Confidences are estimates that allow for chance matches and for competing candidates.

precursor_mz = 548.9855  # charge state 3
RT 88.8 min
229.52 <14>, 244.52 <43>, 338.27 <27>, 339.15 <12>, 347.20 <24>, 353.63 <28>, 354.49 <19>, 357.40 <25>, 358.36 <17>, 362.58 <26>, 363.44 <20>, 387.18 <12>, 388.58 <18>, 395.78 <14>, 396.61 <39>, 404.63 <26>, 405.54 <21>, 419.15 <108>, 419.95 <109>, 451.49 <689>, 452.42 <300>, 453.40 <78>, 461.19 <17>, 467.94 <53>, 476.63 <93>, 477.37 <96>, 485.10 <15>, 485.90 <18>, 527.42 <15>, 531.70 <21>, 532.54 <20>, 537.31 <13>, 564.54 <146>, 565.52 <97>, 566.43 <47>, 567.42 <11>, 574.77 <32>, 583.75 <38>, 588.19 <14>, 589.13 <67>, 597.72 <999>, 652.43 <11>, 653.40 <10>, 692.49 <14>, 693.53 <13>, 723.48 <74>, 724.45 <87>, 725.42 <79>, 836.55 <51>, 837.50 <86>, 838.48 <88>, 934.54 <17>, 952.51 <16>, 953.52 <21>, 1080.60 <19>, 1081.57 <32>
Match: [TMTpro]-FLASDLDQK[TMTpro]
Assignment confidence: 0.55
Observed mass: 1643.935 Da
Labelled peaks:
m/z 362.58: b(4)^2
m/z 404.63: y(4)^2
m/z 419.95: b(5)^2
m/z 451.49: y(1)
m/z 476.63: b(6)^2
m/z 597.72: y(8)^2
m/z 723.48: b(4)
m/z 838.48: b(5)

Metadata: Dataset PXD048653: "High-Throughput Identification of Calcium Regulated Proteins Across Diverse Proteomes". The sample derives from Homo sapiens. Conditions of this sample: strain: HEK293T; material: cell lysate, soluble fraction after heating; treatment: thermal gradient 42-62 °C (PISA); fraction: 3. Proteolysis was carried out with trypsin. Acquired on Orbitrap Eclipse with CID. Expect fragment mass errors of up to 0.5 m/z.